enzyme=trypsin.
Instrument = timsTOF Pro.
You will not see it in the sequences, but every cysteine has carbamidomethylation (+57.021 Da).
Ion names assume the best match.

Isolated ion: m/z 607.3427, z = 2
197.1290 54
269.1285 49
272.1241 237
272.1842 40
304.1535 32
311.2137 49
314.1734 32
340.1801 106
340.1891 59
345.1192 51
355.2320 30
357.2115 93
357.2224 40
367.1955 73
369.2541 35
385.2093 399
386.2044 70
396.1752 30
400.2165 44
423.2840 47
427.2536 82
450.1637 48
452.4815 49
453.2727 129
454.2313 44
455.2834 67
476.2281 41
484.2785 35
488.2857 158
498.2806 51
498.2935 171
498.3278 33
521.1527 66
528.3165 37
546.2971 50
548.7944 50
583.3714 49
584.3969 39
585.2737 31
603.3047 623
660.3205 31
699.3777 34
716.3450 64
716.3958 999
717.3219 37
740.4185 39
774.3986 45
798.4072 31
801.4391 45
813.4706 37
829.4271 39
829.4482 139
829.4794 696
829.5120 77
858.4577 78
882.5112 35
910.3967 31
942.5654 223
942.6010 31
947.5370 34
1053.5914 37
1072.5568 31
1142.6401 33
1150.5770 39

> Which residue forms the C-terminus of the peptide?
Arginine, i.e. R.

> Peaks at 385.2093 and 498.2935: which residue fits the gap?
The spacing comes out at 113.0842. That corresponds to leucine or isoleucine (L/I), residue mass 113.0841.

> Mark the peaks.
272.1241 b3+; 314.1734 int(AEI); 357.2115 a4+; 367.1955 b4-H2O+; 385.2093 b4+; 400.2165 y3-NH3+; 427.2536 int(AEIL); 488.2857 y4+; 498.2935 b5+; 716.3958 y6+; 829.4794 y7+; 942.5654 y8+; 1053.5914 y9-H2O+; 1142.6401 y10+

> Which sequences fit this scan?
AAEILIDALER 99%

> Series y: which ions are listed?
y4, y6, y7, y8 and y10.

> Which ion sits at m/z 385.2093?
m/z 385.2093 is b4+: the first 4 residues (AAEI), charge 1+.

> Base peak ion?
The peak at m/z 716.3958 belongs to y6+, i.e. the last 6 residues (IDALER), charge 1+.